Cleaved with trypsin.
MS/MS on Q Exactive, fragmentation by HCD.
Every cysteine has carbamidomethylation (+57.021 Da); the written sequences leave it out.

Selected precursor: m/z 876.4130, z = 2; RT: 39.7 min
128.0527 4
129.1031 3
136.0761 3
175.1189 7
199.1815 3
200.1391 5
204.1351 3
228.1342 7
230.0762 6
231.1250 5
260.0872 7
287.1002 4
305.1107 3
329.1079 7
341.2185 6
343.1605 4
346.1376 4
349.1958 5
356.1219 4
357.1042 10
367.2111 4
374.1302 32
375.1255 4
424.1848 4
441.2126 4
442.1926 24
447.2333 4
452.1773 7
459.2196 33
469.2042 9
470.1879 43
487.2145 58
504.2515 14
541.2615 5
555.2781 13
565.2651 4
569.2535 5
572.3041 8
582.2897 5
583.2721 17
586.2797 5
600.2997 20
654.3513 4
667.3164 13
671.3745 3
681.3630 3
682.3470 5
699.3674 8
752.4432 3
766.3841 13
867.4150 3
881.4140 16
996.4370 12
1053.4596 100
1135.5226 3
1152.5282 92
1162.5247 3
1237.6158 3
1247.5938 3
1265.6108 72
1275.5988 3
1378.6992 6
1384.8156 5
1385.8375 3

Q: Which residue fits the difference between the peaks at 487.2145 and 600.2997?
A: The gap is 113.0852, which matches leucine or isoleucine (L/I), residue mass 113.0841.

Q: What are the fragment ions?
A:
* 136.0761 = immonium Y
* 175.1189 = y1
* 200.1391 = internal NI-CO
* 228.1342 = internal NI
* 230.0762 = internal DN
* 260.0872 = b3
* 287.1002 = internal GDN
* 341.2185 = internal NII
* 343.1605 = internal DNI
* 346.1376 = a4
* 356.1219 = b4-H2O
* 357.1042 = b4-NH3
* 374.1302 = b4
* 441.2126 = y8++
* 447.2333 = y4
* 459.2196 = a5
* 469.2042 = b5-H2O
* 470.1879 = b5-NH3
* 487.2145 = b5
* 504.2515 = y5
* 572.3041 = a6
* 582.2897 = b6-H2O
* 583.2721 = b6-NH3
* 600.2997 = b6
* 667.3164 = y6
* 671.3745 = a7
* 681.3630 = b7-H2O
* 682.3470 = b7-NH3
* 699.3674 = b7
* 766.3841 = y7
* 867.4150 = parent-H2O++
* 881.4140 = y8
* 996.4370 = y9
* 1053.4596 = y10
* 1152.5282 = y11
* 1247.5938 = y12-H2O
* 1265.6108 = y12
* 1378.6992 = y13

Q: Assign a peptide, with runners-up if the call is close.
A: SGDNIIVGDDVYGGTNR, 99%

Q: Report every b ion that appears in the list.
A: b3, b4, b5, b6 and b7.